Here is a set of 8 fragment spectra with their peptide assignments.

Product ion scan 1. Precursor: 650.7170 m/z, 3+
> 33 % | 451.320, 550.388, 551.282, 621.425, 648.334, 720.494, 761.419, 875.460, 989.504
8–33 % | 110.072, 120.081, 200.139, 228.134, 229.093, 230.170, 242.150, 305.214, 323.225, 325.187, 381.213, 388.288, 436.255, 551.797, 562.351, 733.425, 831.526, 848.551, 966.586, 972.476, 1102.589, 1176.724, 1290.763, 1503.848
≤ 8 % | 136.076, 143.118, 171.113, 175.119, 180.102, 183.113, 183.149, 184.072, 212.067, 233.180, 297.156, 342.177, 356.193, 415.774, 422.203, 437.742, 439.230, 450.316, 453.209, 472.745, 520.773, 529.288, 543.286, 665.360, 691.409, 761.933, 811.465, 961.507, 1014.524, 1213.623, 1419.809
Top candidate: [TMTpro]-MDPLNNLQVAVK[TMTpro] [almost certain, 99%]
Mods: a TMTpro tag on the N-terminus and a TMTpro tag on K12
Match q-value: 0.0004
Source protein: AP-1 complex subunit beta-1-like isoform X1 (LOC103059713, A0A9F2REB3)
Matched peaks: internal-VA-CO (143.118), internal-VA (171.113), internal-LN-CO (200.139), internal-LN (228.134), internal-NN (229.093), internal-LQ (242.150), cleaved tag (305.214), internal-PLN (325.187), internal-LNN (342.177), internal-NLQ (356.193), b(1) (436.255), internal-PLNN (439.230), y(1) (451.320), y(2) (550.388), b(2) (551.282), y(3) (621.425), b(3) (648.334), y(4) (720.494), a(4) (733.425), b(4) (761.419), y(5)-NH3 (831.526), y(5) (848.551), b(5) (875.460), a(6) (961.507), b(6)-NH3 (972.476), b(6) (989.504), b(7) (1102.589), b(8)-NH3 (1213.623)

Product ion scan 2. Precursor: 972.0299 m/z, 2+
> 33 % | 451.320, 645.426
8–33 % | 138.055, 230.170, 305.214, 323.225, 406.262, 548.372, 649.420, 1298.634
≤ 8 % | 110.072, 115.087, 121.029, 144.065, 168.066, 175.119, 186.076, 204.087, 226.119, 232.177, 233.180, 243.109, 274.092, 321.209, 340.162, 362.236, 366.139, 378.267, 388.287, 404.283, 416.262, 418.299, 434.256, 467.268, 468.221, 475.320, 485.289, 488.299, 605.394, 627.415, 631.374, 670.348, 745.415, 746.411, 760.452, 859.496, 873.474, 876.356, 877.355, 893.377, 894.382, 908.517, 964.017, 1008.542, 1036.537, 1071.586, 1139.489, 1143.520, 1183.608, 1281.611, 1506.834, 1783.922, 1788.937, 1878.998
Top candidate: [TMTpro]-TPQNQYFDPPK[TMTpro] [almost certain, 99%]
Mods: a TMTpro tag on the N-terminus and a TMTpro tag on K11
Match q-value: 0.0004
Source protein: Coxsackievirus and adenovirus receptor isoform X1 (CXADR, A0A9F2QA74)
Matched peaks: internal-PQ (226.119), internal-QN (243.109), cleaved tag (305.214), internal-PQN (340.162), a(1) (378.267), b(1) (406.262), y(1) (451.320), internal-PQNQ (468.221), a(2) (475.320), y(2) (548.372), y(3)-H2O (627.415), b(3) (631.374), y(3) (645.426), b(4) (745.415), y(4) (760.452), b(5) (873.474), a(6) (1008.542), b(6) (1036.537), b(7) (1183.608), b(8)-NH3 (1281.611), b(8) (1298.634)

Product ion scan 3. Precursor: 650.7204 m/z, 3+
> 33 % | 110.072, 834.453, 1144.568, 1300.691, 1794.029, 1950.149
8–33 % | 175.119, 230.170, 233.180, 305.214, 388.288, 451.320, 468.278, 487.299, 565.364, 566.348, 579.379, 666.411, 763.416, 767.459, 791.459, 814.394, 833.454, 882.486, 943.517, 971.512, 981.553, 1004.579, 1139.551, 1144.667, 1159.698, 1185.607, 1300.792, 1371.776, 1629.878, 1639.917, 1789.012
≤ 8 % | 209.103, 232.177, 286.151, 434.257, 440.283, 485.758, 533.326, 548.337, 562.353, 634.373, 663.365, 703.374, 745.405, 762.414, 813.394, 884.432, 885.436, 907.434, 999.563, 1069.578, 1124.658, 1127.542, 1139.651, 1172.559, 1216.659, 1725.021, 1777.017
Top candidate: [TMTpro]-YTTGK[TMTpro]PDQK[TMTpro] [highly likely, 90%]
Mods: a TMTpro tag on the N-terminus, a TMTpro tag on K5 and a TMTpro tag on K9
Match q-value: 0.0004
Source protein: StAR-related lipid transfer protein 13 (STARD13, A0A9F2NP48)
Matched peaks: cleaved tag (305.214), a(1) (440.283), y(1) (451.320), b(1) (468.278), y(2)-NH3 (562.353), y(2) (579.379), y(4) (791.459), b(5) (1159.698), b(7) (1371.776), prec (1950.149)

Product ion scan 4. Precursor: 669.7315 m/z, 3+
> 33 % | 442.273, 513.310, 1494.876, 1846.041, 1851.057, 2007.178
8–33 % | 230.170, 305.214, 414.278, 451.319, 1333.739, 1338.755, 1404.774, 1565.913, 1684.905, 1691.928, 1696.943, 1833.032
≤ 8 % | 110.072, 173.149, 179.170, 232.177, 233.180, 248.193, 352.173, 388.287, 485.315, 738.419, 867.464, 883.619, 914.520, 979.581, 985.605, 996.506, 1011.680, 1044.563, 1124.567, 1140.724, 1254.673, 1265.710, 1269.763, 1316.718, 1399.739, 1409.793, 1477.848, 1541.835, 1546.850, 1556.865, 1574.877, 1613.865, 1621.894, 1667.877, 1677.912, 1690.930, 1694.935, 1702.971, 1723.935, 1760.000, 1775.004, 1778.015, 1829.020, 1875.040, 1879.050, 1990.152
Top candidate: [TMTpro]-HAPQEEQK[TMTpro]K[TMTpro] [almost certain, 99%]
Mods: a TMTpro tag on the N-terminus, a TMTpro tag on K8 and a TMTpro tag on K9
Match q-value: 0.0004
Source protein: Cofilin-2-like (LOC103062012, A0A9F2R965)
Matched peaks: imm. H (110.072), cleaved tag (305.214), a(1) (414.278), b(1) (442.273), y(1) (451.319), a(2) (485.315), b(2) (513.310), b(4) (738.419), b(5) (867.464), y(2) (883.619), b(6) (996.506), y(3) (1011.680), internal-PQEEQK[TMTpro] (1044.563), b(7) (1124.567), y(4) (1140.724), y(5) (1269.763), y(7)-NH3 (1477.848), y(7) (1494.876), b(8) (1556.865), y(8) (1565.913), prec (2007.178)

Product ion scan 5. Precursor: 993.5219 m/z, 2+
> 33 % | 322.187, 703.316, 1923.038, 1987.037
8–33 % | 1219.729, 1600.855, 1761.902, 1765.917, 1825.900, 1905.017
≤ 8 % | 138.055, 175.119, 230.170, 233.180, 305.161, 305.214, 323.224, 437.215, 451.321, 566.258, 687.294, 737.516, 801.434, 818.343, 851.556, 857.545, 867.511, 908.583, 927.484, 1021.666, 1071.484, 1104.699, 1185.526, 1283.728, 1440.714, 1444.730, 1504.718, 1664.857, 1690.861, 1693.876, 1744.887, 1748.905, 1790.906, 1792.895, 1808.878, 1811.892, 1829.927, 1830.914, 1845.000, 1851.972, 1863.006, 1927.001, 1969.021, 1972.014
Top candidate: [TMTpro]-K[TMTpro]NGLM[Oxidation]DHEDFR [almost certain, 99%]
Mods: a TMTpro tag on the N-terminus, a TMTpro tag on K1 and oxidation on M5
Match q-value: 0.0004
Source protein: Alpha-actinin-2 (LOC103049266, A0A9F2WJN7)
Matched peaks: y(1) (175.119), y(2)-NH3 (305.161), cleaved tag (305.214), y(2) (322.187), y(3) (437.215), y(4) (566.258), y(5) (703.316), b(1) (737.516), y(6) (818.343), b(2) (851.556), b(3) (908.583), b(4) (1021.666), y(9)-CH4SO (1071.484), b(5)-CH4SO (1104.699), y(10)-CH4SO (1185.526), b(6)-CH4SO (1219.729), b(6) (1283.728), b(9)-CH4SO (1600.855), b(9) (1664.857)

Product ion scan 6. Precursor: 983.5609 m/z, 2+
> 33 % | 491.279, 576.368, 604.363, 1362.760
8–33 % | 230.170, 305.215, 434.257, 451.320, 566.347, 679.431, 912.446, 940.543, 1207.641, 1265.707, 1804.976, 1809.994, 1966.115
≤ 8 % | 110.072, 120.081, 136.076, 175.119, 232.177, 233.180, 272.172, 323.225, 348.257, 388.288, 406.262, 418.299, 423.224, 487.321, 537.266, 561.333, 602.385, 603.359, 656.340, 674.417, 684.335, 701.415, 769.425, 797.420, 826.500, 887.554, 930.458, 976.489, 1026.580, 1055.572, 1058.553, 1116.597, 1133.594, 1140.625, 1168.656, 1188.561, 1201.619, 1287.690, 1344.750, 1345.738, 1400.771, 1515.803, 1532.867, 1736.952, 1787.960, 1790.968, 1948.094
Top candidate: [TMTpro]-EGIPPLDNFLDK[TMTpro] [almost certain, 99%]
Mods: a TMTpro tag on the N-terminus and a TMTpro tag on K12
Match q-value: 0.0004
Source protein: Elongation factor 2-like (LOC103051123, A0A9F2R475)
Matched peaks: imm. F (120.081), cleaved tag (305.215), a(1) (406.262), internal-PPLD (423.224), b(1) (434.257), y(1) (451.320), b(2) (491.279), internal-PPLDN (537.266), y(2) (566.347), a(3) (576.368), b(3) (604.363), y(3) (679.431), internal-PPLDNF (684.335), b(4) (701.415), y(4) (826.500), y(5) (940.543), b(7) (1026.580), y(6) (1055.572), b(8) (1140.625), y(7) (1168.656), y(8) (1265.707), b(9) (1287.690), y(9)-H2O (1344.750), y(9)-NH3 (1345.738), y(9) (1362.760), b(10) (1400.771), b(11) (1515.803), y(11) (1532.867), prec (1966.115)

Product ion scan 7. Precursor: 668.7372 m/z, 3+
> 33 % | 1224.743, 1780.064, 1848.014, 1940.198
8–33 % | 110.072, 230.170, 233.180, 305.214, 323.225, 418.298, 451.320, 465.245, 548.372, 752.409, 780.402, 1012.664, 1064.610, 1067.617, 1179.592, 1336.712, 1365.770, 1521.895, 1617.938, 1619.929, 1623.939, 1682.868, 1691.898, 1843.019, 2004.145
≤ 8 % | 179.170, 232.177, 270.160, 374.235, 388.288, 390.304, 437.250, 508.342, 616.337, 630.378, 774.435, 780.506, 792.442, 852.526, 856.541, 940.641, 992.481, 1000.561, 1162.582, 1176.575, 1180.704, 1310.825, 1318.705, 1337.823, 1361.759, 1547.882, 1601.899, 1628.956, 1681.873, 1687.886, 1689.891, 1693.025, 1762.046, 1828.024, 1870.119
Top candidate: [TMTpro]-LM[Oxidation]ELQEGK[TMTpro]K[TMTpro] [highly likely, 90%]
Mods: a TMTpro tag on the N-terminus, oxidation on M2, a TMTpro tag on K8 and a TMTpro tag on K9
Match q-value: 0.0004
Source protein: Glucosidase 2 subunit beta (PRKCSH, A0A9F2MX64)
Matched peaks: cleaved tag (305.214), a(1) (390.304), b(1) (418.298), y(1) (451.320), b(3)-CH4SO (630.378), y(3) (940.641), b(6)-CH4SO (1000.561), y(5)-NH3 (1180.704), y(6) (1310.825)

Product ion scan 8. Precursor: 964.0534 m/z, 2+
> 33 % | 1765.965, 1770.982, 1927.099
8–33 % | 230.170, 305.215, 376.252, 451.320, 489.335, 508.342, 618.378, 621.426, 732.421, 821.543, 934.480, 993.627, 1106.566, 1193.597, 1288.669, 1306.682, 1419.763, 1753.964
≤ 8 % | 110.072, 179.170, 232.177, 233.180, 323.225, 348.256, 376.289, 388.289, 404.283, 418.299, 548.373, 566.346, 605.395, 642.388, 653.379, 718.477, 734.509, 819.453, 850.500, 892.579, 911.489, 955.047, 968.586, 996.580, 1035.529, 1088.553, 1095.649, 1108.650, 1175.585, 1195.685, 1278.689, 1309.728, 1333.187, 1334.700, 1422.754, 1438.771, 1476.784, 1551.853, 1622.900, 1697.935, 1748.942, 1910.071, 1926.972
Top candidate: [TMTpro]-ALENSDTASLLGK[TMTpro] [almost certain, 99%]
Mods: a TMTpro tag on the N-terminus and a TMTpro tag on K13
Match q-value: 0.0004
Source protein: Tyrosine-protein phosphatase non-receptor type 23 (PTPN23, A0A9F5ITU3)
Matched peaks: cleaved tag (305.215), a(1) (348.256), b(1) (376.252), y(1) (451.320), b(2) (489.335), y(2) (508.342), b(3) (618.378), y(3) (621.426), b(4) (732.421), y(4) (734.509), b(5) (819.453), y(5) (821.543), y(6) (892.579), b(6) (934.480), prec-H2O²⁺ (955.047), y(7) (993.627), b(7) (1035.529), b(8)-H2O (1088.553), b(8) (1106.566), y(8) (1108.650), b(9)-H2O (1175.585), b(9) (1193.597), y(9) (1195.685), a(10) (1278.689), b(10)-H2O (1288.669), b(10) (1306.682), y(10) (1309.728), b(11) (1419.763), y(11) (1438.771), b(12) (1476.784), y(12) (1551.853), prec (1927.099)

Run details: Source organism: Python bivittatus. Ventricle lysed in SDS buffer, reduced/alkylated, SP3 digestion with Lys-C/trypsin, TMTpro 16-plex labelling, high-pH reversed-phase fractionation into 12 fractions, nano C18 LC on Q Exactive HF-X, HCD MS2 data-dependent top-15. The protease used was trypsin. MS instrument: Q Exactive HF-X. The software merged each recognised isotope cluster into one peak at charge 1.